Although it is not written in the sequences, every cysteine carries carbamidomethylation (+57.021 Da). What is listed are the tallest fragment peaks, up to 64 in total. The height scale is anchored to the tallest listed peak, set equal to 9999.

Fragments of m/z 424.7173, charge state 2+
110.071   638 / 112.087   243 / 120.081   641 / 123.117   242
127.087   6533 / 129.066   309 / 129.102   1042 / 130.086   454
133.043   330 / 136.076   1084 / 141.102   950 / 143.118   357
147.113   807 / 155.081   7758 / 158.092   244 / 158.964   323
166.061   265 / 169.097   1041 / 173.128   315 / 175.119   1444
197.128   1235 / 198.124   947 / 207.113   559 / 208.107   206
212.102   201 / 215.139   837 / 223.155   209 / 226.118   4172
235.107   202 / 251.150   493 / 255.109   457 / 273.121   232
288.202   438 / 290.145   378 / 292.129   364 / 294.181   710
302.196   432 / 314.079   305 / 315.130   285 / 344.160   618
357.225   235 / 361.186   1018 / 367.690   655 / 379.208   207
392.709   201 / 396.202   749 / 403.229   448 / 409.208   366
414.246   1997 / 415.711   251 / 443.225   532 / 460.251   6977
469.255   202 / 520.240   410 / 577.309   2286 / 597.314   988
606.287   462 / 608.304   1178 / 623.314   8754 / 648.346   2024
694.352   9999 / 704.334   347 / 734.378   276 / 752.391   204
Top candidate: GPAYGLS(fo)R (probable, 90%)
Mods: formylation on S7 | Chemical formula: C37H57N11O12 | Error: +1.4 ppm | Intensity explained: 69% | Species: Homo sapiens | Stretches of unproven order: none
Peaks accounted for: 175.119 = y1; 290.145 = y2; 403.229 = y3; 460.251 = y4; 623.314 = y5; 694.352 = y6; 396.202 = y7(2+); 155.081 = b2; 226.118 = b3; 158.092 = y1-17; 273.121 = y2-17; 443.225 = y4-17; 606.287 = y5-17; 208.107 = b3-18; 127.087 = a2; 198.124 = a3; 415.711 = precursor-18(2+); 141.102 = int. PA-28; 169.097 = int. PA; 207.113 = int. AY-28; 235.107 = int. AY; 292.129 = int. AYG; 112.087 = immonium R-17; 136.076 = immonium Y

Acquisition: The material is from Homo sapiens. Recorded for this sample: material: laser-microdissected glomeruli from FFPE kidney allograft biopsy. The digest was prepared with trypsin. Which instrument? Orbitrap Fusion Lumos.